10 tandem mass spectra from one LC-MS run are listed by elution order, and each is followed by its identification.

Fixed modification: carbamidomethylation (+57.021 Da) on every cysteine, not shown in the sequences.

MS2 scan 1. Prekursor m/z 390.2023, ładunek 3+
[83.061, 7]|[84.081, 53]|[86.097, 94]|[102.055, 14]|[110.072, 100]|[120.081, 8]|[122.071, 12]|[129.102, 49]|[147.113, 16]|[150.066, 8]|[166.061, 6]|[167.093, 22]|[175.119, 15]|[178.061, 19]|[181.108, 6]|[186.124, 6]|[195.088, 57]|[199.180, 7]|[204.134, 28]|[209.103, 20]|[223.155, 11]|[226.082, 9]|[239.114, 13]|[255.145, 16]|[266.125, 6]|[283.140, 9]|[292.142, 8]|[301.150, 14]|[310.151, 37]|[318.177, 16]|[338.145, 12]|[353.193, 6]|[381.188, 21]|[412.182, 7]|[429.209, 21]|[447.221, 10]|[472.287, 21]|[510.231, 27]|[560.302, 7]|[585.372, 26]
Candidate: ATHAEVLENGK
Reliability: 99%
Modified residues: none
Chemical formula: C49H81N15O18
Theoretical neutral mass: 1167.5884 Da
Backbone bonds with an ion: 8 of 10
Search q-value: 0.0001
Annotated peaks: [(147.11, "y1"), (204.13, "y2"), (318.18, "y3"), (447.22, "y4"), (560.30, "y5"), (310.15, "b3"), (381.19, "b4"), (510.23, "b5"), (129.10, "y1-H2O"), (186.12, "y2-H2O"), (301.15, "y3-NH3"), (429.21, "y4-H2O"), (292.14, "b3-H2O"), (353.19, "a4"), (181.11, "internal-HA-CO"), (209.10, "internal-HA"), (239.11, "internal-TH"), (338.15, "internal-HAE"), (84.08, "immonium K-NH3"), (86.10, "immonium L/I"), (102.06, "immonium E"), (110.07, "immonium H")]

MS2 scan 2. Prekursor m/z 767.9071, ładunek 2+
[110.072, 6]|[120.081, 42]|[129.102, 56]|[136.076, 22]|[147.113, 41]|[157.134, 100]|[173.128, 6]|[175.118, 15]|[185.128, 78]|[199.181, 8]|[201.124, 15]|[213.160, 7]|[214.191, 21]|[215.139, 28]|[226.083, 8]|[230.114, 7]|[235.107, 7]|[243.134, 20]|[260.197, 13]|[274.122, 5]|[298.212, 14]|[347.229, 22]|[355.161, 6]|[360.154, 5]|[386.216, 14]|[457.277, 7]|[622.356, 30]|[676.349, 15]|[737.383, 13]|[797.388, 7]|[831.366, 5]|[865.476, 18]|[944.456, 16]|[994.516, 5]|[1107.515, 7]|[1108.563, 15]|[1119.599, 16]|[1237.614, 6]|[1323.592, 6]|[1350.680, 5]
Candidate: AILENEKDFQSLK
Reliability: 99%
Modified residues: none
Chemical formula: C68H111N17O23
Theoretical neutral mass: 1533.8039 Da
Backbone bonds with an ion: 10 of 12
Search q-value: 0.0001
Annotated peaks: [(147.11, "y1"), (260.20, "y2"), (347.23, "y3"), (622.36, "y5"), (737.38, "y6"), (865.48, "y7"), (994.52, "y8"), (1108.56, "y9"), (1237.61, "y10"), (1350.68, "y11"), (185.13, "b2"), (298.21, "b3"), (129.10, "y1-H2O"), (457.28, "y4-H2O"), (157.13, "a2"), (173.13, "internal-SL-CO"), (201.12, "internal-SL"), (215.14, "internal-LE-CO"), (243.13, "internal-LE"), (120.08, "immonium F")]

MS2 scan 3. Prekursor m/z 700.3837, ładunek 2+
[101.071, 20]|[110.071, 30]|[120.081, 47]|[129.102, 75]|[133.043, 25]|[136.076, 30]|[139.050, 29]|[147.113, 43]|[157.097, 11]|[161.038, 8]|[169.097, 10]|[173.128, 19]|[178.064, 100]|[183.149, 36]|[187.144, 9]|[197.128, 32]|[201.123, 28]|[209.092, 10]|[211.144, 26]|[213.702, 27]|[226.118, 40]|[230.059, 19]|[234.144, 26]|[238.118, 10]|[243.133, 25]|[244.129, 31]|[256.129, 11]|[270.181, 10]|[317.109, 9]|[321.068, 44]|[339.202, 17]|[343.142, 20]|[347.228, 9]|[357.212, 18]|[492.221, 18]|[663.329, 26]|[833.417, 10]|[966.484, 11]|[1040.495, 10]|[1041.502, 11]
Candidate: DKIPIILDGGACK
Reliability: 90%
Modified residues: only the fixed ones
Chemical formula: C61H106N16O19S
Theoretical neutral mass: 1398.7541 Da
Backbone bonds with an ion: 5 of 12
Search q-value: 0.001
Annotated peaks: [(147.11, "y1"), (492.22, "y5"), (833.42, "y8"), (244.13, "b2"), (357.21, "b3"), (129.10, "y1-H2O"), (226.12, "b2-H2O"), (339.20, "b3-H2O"), (133.04, "immonium C(cam)")]

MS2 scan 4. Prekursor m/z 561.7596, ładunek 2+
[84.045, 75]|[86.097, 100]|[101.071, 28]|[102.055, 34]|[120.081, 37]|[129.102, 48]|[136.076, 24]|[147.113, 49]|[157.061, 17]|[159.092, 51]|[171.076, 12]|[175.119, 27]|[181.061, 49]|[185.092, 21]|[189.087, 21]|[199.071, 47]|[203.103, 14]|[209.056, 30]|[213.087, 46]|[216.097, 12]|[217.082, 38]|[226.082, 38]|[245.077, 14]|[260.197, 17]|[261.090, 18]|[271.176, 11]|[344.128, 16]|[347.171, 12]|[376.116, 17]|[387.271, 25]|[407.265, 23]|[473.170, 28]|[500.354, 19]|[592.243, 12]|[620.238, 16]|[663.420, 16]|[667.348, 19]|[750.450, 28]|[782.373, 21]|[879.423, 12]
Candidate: ENPDMEFLK
Reliability: 99%
Modified residues: none
Chemical formula: C49H75N11O17S
Theoretical neutral mass: 1121.5063 Da
Backbone bonds with an ion: 6 of 8
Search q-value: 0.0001
Annotated peaks: [(147.11, "y1"), (260.20, "y2"), (407.27, "y3"), (667.35, "y5"), (782.37, "y6"), (879.42, "y7"), (129.10, "y1-H2O"), (226.08, "b2-H2O"), (102.06, "a1"), (216.10, "a2"), (344.13, "internal-PDM"), (376.12, "internal-DME"), (473.17, "internal-PDME"), (620.24, "internal-PDMEF"), (84.05, "immonium E-H2O"), (86.10, "immonium L/I"), (120.08, "immonium F")]
Probable co-eluting peptide: DEQSYIVIR (2+, m/z 561.79): y1 175.12, b2 245.08, y3 387.27, y4 500.35, y5 663.42, y6 750.45

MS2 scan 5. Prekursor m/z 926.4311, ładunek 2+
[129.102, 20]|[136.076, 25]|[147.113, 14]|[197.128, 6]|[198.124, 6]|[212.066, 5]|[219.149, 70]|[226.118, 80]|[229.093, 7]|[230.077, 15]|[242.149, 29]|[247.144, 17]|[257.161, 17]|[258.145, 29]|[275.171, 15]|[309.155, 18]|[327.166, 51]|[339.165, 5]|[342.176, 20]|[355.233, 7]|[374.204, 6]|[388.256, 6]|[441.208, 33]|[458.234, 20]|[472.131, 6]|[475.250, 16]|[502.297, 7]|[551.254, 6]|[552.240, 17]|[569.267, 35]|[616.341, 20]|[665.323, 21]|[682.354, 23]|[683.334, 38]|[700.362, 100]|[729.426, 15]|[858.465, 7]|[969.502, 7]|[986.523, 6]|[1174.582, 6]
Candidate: FVSDNDGMQELNNIQK
Reliability: 99%
Modified residues: none
Chemical formula: C77H122N22O29S
Theoretical neutral mass: 1850.8469 Da
Backbone bonds with an ion: 10 of 15
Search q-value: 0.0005
Annotated peaks: [(147.11, "y1"), (275.17, "y2"), (388.26, "y3"), (502.30, "y4"), (616.34, "y5"), (729.43, "y6"), (858.47, "y7"), (986.52, "y8"), (1174.58, "y10"), (247.14, "b2"), (129.10, "y1-H2O"), (257.16, "y2-H2O"), (258.15, "y2-NH3"), (969.50, "y8-NH3"), (219.15, "a2"), (342.18, "internal-LNN")]

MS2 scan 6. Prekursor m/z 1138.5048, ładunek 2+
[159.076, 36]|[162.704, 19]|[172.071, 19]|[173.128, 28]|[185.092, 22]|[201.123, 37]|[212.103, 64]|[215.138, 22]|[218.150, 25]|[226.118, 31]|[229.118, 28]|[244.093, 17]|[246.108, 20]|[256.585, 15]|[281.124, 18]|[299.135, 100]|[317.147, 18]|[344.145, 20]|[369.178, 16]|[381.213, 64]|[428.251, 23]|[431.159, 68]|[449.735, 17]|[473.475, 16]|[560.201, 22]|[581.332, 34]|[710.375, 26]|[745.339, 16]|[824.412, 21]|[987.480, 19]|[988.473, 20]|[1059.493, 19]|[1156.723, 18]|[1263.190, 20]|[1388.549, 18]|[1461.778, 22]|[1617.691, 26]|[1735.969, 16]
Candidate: ASASIDNPSMDEAYNESLYAK
Reliability: 90%
Modified residues: none
Chemical formula: C96H146N24O38S
Theoretical neutral mass: 2274.9951 Da
Backbone bonds with an ion: 9 of 20
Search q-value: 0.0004
Annotated peaks: [(218.15, "y2"), (381.21, "y3"), (581.33, "y5"), (710.38, "y6"), (824.41, "y7"), (987.48, "y8"), (1617.69, "y14"), (159.08, "b2"), (317.15, "b4"), (201.12, "y2-NH3"), (212.10, "b3-H2O"), (299.14, "b4-H2O"), (185.09, "internal-PS"), (229.12, "internal-ID"), (244.09, "internal-NE"), (246.11, "internal-SAS"), (431.16, "internal-PSMD"), (560.20, "internal-PSMDE")]

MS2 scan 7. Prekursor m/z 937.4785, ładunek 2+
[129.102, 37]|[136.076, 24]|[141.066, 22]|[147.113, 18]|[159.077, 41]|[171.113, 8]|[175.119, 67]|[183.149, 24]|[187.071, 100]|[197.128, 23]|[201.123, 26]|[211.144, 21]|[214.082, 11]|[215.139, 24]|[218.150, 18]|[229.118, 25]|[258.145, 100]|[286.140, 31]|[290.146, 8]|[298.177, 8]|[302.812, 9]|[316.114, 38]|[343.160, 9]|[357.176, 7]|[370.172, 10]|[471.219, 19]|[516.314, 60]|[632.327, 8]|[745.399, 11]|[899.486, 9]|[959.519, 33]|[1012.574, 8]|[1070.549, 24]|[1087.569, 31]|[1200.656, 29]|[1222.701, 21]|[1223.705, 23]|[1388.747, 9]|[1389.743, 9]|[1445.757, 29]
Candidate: GEEIGSTIQTLNDLIDR
Reliability: 99%
Modified residues: none
Chemical formula: C78H132N22O31
Theoretical neutral mass: 1872.9429 Da
Backbone bonds with an ion: 10 of 16
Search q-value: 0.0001
Annotated peaks: [(175.12, "y1"), (290.15, "y2"), (516.31, "y4"), (959.52, "y8"), (1087.57, "y9"), (1200.66, "y10"), (1388.75, "y12"), (1445.76, "y13"), (187.07, "b2"), (316.11, "b3"), (1070.55, "y9-NH3"), (159.08, "a2"), (171.11, "internal-IG"), (197.13, "internal-TI-H2O"), (201.12, "internal-DL-CO"), (215.14, "internal-TI"), (229.12, "internal-DL"), (258.15, "internal-IGS"), (343.16, "internal-LND"), (1389.74, "y12 isotope")]

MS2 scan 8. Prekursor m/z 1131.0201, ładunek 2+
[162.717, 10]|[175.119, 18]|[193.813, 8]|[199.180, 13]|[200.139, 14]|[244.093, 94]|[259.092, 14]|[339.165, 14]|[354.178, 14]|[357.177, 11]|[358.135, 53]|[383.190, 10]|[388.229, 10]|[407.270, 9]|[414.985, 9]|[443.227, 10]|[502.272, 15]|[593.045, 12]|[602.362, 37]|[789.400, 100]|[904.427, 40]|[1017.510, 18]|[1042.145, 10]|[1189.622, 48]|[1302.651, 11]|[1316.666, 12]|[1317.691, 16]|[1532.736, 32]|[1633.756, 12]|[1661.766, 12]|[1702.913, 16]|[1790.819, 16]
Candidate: DQNIEESEADLLDWTNNVR
Reliability: 99%
Modified residues: none
Chemical formula: C94H145N27O38
Theoretical neutral mass: 2260.0244 Da
Backbone bonds with an ion: 12 of 18
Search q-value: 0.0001
Annotated peaks: [(175.12, "y1"), (388.23, "y3"), (502.27, "y4"), (789.40, "y6"), (904.43, "y7"), (1017.51, "y8"), (1316.67, "y11"), (1532.74, "y13"), (1661.77, "y14"), (1790.82, "y15"), (244.09, "b2"), (358.14, "b3"), (259.09, "internal-EE"), (339.17, "internal-NIE-H2O"), (357.18, "internal-NIE")]

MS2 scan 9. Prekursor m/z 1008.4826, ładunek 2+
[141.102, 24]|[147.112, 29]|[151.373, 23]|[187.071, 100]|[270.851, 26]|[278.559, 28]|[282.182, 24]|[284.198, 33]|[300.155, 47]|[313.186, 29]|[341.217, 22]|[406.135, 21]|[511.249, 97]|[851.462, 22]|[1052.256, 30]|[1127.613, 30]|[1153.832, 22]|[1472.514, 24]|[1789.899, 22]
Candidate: EGLMDDDIYLLNINSYK
Reliability: 90%
Modified residues: none
Chemical formula: C89H138N20O31S
Theoretical neutral mass: 2014.9558 Da
Backbone bonds with an ion: 6 of 16
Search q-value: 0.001
Annotated peaks: [(147.11, "y1"), (511.25, "y4"), (851.46, "y7"), (1127.61, "y9"), (187.07, "b2"), (300.16, "b3"), (341.22, "internal-LLN")]

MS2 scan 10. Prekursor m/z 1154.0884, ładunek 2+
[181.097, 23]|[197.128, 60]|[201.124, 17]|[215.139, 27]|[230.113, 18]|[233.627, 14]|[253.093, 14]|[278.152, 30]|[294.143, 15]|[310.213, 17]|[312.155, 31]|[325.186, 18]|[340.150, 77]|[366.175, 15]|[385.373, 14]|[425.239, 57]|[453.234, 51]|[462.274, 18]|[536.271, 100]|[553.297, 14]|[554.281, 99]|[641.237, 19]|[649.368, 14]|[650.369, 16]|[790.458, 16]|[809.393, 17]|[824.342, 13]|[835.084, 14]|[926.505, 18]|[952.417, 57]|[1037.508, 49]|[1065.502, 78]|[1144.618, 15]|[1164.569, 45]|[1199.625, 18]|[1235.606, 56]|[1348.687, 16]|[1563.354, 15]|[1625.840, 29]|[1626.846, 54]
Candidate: (-17.03)-QDLLTQPTIDCLHDLVALMK
Reliability: 90%
Modified residues: cyclisation to pyroglutamate on the N-terminus
Chemical formula: C101H167N25O32S2
Theoretical neutral mass: 2306.1650 Da
Backbone bonds with an ion: 8 of 19
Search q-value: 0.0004
Annotated peaks: [(278.15, "y2"), (462.27, "y4"), (926.51, "y8"), (1199.63, "y10"), (1625.84, "y14"), (340.15, "b3"), (453.23, "b4"), (554.28, "b5"), (536.27, "b5-H2O"), (312.16, "a3"), (425.24, "a4"), (366.18, "internal-LHD"), (1626.85, "y14 isotope")]

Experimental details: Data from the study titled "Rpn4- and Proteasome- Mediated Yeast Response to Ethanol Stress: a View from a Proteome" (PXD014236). Species: Saccharomyces cerevisiae. Baker's yeast strains (wild type, RPN4 deletion, and reduced-proteasome PRE1 promoter mutant) were exposed briefly to ethanol. The proteomes were compared to see how the ubiquitin-proteasome system and Rpn4 shape the ethanol stress response. Sample conditions: medium: YPD. enzyme=trypsin. For these measurements the instrument was Q Exactive HF.